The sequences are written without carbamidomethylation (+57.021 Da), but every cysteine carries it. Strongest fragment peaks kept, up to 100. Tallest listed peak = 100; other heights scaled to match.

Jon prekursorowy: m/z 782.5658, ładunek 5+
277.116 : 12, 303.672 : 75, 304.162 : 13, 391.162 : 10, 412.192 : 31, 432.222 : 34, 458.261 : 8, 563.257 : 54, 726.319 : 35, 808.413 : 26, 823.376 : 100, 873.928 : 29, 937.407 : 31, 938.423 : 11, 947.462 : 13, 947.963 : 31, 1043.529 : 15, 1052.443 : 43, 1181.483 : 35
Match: TKEVNAESALKEVTDMFVTLFENMEDNPYMQER (highly likely)
Precursor error: -0.7 ppm
Intensity explained: 81%
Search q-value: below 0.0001
Protein: Phosphoenolpyruvate-protein phosphotransferase (ptsI, P45595)
Position in protein: 96-128
Neutral mass: 3907.793 Da
Peak identities: FE internal = 277.116, y2 = 304.162, FEN internal = 391.162, y6^2 = 412.192, y3 = 432.222, b4 = 458.261, y4 = 563.257, y5 = 726.319, b15^2 = 808.413, y6 = 823.376, b16^2 = 873.928, y7 = 937.407, b17^2 = 947.462, b10 = 1043.529, y8 = 1052.443, y9 = 1181.483

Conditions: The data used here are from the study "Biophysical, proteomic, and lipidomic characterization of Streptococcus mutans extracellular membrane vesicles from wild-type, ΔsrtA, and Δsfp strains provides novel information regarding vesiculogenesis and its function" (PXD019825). Biological source: Streptococcus mutans serotype C. Sample details: material: cytoplasmic membrane; medium: Terleckyj defined medium; genotype: wild type. Digestion of the proteins employed trypsin. Analysis was carried out on Q Exactive HF.